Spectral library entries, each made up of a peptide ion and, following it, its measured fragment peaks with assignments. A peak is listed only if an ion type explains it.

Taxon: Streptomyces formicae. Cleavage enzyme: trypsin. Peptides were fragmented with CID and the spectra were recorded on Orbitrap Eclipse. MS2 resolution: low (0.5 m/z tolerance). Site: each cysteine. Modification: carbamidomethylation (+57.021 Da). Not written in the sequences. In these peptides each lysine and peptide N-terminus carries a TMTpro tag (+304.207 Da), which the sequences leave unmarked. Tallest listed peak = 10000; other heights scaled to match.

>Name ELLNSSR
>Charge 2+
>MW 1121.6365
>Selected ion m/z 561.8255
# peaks
* 175.1 690 y1
* 245.2 592 y2-NH3
* 332.2 564 y3-NH3
* 406.2 527 a1
* 434.3 3624 b1
* 446.2 713 y4-NH3
* 463.2 664 y4
* 547.3 2714 b2
* 552.8 10000 parent-H2O++
* 576.2 775 y5
* 660.4 4359 b3
* 689.4 5891 y6
* 774.5 4164 b4
* 775.4 473 b4 M+1
* 861.5 2711 b5
* 930.5 823 b6-H2O
* 948.5 2485 b6
* 949.4 764 b6 M+1
END
How sure: 99%